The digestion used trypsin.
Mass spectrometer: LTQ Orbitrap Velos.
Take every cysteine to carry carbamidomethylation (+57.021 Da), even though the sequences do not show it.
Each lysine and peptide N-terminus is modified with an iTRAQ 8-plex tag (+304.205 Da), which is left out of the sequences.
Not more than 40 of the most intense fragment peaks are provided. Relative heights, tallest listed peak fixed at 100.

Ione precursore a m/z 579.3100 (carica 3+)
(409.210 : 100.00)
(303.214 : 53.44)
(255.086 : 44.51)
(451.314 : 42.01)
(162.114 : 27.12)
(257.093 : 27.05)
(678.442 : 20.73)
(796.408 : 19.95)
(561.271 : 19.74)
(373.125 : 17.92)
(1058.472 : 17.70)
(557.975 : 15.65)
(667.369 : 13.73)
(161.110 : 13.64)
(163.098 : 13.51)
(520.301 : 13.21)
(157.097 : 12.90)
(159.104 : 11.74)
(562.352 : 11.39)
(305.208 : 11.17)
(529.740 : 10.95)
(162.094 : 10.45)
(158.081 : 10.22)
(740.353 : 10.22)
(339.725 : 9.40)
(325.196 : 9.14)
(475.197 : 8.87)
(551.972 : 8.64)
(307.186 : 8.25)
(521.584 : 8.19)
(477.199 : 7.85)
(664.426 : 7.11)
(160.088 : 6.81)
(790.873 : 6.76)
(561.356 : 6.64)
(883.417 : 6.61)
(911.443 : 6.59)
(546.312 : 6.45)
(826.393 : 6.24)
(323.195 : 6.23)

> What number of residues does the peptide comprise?
Peptide length = 9 residues.

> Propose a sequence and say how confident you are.
- SQFEN(+0.98)M(+15.99)VQK | very strong, 99%

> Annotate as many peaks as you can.
451.314 (y1 +K), 678.442 (y3 +VQ), 339.725 (y3++), 520.301 (b2 +SQ), 667.369 (b3 +F), 796.408 (b4 +E), 911.443 (b5 +N(+0.98)), 1058.472 (b6 +M(+15.99)), 562.352 (y2-NH3), 557.975 (precursor-CH4SO+++)

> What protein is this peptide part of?
Heat shock protein 70 (PTTT1_LOCUS3339, A0A8J9X113), residues 280 to 288.

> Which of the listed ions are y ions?
y1 and y3.